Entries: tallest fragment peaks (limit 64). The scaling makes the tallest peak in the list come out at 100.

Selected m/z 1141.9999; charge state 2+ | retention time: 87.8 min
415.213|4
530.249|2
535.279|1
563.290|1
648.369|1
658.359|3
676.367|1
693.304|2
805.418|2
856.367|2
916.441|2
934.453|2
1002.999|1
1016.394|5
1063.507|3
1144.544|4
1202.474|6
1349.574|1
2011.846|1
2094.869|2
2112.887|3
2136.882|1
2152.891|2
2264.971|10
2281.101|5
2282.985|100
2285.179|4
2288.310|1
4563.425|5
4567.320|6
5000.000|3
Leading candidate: LGTFGSIEEFWC[Carbamidomethyl]YYDHMK (confidence 99%)
Precursor mass error: +1.7 ppm; Cleavages seen: 13 of 17
Interpreted peaks: 415.213 [y3], 530.249 [y4], 693.304 [y5], 856.367 [y6], 1016.394 [y7], 1202.474 [y8], 2011.846 [y15], 2112.887 [y16], 563.290 [b6], 676.367 [b7], 805.418 [b8], 934.453 [b9], 2136.882 [b17], 2094.869 [y16-H2O], 2152.891 [y17-NH3], 658.359 [b7-H2O], 916.441 [b9-H2O], 1063.507 [b10-H2O], 648.369 [a7], 2282.985 [p]

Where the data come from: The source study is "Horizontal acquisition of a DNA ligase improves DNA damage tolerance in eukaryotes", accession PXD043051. Origin (species): Adineta vaga. Sample details: material: whole animal soluble protein extract. The digestion used trypsin. The experiment used timsTOF Pro as its mass spectrometer.